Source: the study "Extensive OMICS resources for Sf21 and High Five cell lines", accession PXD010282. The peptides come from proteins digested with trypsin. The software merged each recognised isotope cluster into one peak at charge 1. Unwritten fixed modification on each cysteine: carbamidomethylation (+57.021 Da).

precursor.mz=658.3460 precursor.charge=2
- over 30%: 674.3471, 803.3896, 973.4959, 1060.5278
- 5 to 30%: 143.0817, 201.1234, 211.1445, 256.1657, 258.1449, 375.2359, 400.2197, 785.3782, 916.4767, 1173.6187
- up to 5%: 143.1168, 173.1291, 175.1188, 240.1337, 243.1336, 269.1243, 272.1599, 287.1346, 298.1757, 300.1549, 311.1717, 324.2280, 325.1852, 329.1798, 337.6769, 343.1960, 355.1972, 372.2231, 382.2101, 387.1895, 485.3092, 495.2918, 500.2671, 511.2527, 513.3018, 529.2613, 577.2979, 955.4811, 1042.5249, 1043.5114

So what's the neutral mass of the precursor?
1314.677 Da, found by subtracting 1.00728 from the m/z and multiplying the difference by 2.

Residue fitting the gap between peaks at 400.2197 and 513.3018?
gap=113.0821; residue=leucine or isoleucine (L/I); residue mass=113.0841

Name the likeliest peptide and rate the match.
1) AALSGLEPSDSIR [0.99]

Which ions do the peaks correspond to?
143.0817 b2, 173.1291 LS-CO internal, 175.1188 y1, 201.1234 LS internal, 240.1337 LSG-H2O internal, 243.1336 LE internal, 256.1657 b3, 258.1449 LSG internal, 272.1599 ALS internal, 300.1549 GLE internal, 325.1852 b4-H2O, 329.1798 ALSG internal, 337.6769 y6(2+), 343.1960 b4, 372.2231 a5, 375.2359 y3, 382.2101 b5-H2O, 387.1895 SGLE internal, 400.2197 b5, 485.3092 a6, 495.2918 b6-H2O, 513.3018 b6, 577.2979 y5, 674.3471 y6, 785.3782 y7-H2O, 803.3896 y7, 916.4767 y8, 955.4811 y9-H2O, 973.4959 y9, 1042.5249 y10-H2O, 1060.5278 y10, 1173.6187 y11

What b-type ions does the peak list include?
b2, b3, b4, b5 and b6.